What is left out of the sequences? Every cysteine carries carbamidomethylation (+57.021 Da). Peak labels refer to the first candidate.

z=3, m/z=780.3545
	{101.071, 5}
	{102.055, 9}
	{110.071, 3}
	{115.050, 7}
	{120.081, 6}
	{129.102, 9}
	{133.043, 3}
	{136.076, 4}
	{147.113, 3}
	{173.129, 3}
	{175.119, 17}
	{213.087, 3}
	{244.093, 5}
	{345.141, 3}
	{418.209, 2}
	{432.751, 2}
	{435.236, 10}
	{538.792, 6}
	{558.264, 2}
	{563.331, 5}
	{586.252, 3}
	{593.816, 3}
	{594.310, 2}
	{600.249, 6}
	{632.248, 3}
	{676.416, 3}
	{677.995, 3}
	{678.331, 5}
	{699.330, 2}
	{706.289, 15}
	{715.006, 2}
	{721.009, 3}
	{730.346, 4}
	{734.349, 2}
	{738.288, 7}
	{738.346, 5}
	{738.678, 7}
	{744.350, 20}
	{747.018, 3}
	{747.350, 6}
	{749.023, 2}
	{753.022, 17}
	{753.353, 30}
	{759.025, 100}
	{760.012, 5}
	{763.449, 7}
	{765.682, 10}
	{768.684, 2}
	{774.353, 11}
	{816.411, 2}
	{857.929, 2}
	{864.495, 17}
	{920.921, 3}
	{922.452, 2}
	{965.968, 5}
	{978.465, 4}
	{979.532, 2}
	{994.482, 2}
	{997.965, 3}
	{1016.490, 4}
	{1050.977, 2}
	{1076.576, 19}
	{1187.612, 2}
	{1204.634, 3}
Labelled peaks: nothing assigned
Proposed peptides: none found
Neutral mass: 2338.042 Da

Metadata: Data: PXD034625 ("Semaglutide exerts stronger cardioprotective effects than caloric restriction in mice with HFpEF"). The sample was taken from Mus musculus. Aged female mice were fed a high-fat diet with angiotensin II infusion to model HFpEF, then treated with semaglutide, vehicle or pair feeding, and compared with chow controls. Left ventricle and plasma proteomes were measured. Experimental condition: material: blood plasma. The digestion used trypsin. Fragmented by HCD.